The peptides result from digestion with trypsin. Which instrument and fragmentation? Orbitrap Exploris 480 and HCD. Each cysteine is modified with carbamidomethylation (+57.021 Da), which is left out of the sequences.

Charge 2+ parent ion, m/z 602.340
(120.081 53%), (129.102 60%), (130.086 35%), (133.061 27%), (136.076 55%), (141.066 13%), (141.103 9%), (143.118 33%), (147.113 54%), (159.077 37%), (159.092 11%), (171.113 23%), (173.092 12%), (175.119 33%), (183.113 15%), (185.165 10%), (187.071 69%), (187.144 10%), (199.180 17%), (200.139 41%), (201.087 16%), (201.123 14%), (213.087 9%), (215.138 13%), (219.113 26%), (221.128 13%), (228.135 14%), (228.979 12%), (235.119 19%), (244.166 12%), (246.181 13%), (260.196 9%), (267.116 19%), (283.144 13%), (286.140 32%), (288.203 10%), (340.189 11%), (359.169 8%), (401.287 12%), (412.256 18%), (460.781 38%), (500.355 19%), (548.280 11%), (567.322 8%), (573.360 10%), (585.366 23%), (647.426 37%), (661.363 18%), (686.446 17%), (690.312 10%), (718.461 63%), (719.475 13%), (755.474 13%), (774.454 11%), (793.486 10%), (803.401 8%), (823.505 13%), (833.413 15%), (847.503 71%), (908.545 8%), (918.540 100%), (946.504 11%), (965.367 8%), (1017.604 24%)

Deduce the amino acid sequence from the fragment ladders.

Precursor (2+) at m/z 602.340: neutral mass 1202.665 Da.

y series, C-terminal residue first, counted from water plus a proton (19.018):
y1 175.119: +156.101 = R
y2 288.203: +113.084 = L/I
y3 401.287: +113.084 = L/I
y4 500.355: +99.068 = V
y5 647.426: +147.071 = F
y6 718.461: +71.035 = A
y7 847.503: +129.042 = E
y8 918.540: +71.037 = A
y9 1017.604: +99.064 = V
Spacing between the final y ion and MH+: 186.07 = possibly W, or A + D, or E + G (order not shown)

b series (read from the N-terminus; start 1.007, a proton):
b(n) 187.071: +186.064 = possibly W, or A + D, or E + G (order not shown)
b(n) 286.140: +99.069 = V
b(n) 803.401: +517.261 = residues not identified by this step
Remainder from the last b ion to MH+ minus water: 382.26 = residues not identified by this step

Combined: <186.064>VAEAFVLLR. These steps give only the mass of each gap. L stands for leucine or isoleucine, which have the same mass.

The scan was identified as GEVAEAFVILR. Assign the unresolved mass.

186.064 = GE (calculated 186.064)
The whole peptide comes to 1202.666 Da, against 1202.665 measured.

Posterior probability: 99%
Peak assignments: 918.540 y8, 847.503 y7, 187.071 b2, 718.461 y6, 120.081 imm(F), 159.077 a2, 647.426 y5, 175.119 y1, 286.140 b3, 1017.604 y9, 500.355 y4, 401.287 y3, 288.203 y2, 803.401 b8